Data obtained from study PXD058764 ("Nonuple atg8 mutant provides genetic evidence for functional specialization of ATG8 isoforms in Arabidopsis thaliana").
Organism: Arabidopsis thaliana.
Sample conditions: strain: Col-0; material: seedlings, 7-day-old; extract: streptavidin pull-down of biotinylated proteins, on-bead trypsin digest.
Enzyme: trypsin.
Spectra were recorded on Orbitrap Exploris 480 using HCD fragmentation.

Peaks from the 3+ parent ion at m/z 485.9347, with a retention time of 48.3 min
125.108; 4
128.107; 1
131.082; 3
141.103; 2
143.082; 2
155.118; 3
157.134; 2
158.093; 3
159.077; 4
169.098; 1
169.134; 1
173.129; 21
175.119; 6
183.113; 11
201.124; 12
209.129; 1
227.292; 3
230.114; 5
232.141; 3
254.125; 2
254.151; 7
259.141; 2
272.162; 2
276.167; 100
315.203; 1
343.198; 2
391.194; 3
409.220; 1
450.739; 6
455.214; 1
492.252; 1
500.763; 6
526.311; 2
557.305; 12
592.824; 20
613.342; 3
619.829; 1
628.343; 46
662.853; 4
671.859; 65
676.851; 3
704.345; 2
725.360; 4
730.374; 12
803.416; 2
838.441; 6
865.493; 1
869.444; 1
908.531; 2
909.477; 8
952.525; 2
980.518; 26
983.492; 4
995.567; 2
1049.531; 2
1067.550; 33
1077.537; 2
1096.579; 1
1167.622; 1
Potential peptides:
#1 LSAALNRPLEDTR (99%)
PTMs: none
Molecular formula: C61H106N20O21
Monoisotopic mass: 1454.7841 Da
Precursor error: -1.3 ppm
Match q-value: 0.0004
Matched peaks: 131.082 -> int(SA-CO), 143.082 -> int(AA), 158.093 -> y1-NH3, 159.077 -> int(SA), 173.129 -> a2, 175.119 -> y1, 183.113 -> b2-H2O, 201.124 -> b2, 230.114 -> int(SAA), 254.151 -> b3-H2O, 259.141 -> y2-NH3, 272.162 -> b3, 276.167 -> y2, 315.203 -> a4, 343.198 -> b4, 391.194 -> y3, 455.214 -> int(PLED), 492.252 -> y8-NH3++, 500.763 -> y8++, 557.305 -> y9++, 592.824 -> y10++, 619.829 -> y11-NH3++, 628.343 -> y11++, 662.853 -> y12-H2O++, 671.859 -> y12++, 730.374 -> y6, 869.444 -> y7-NH3, 983.492 -> y8-NH3, 1096.579 -> y9-NH3, 1167.622 -> y10-NH3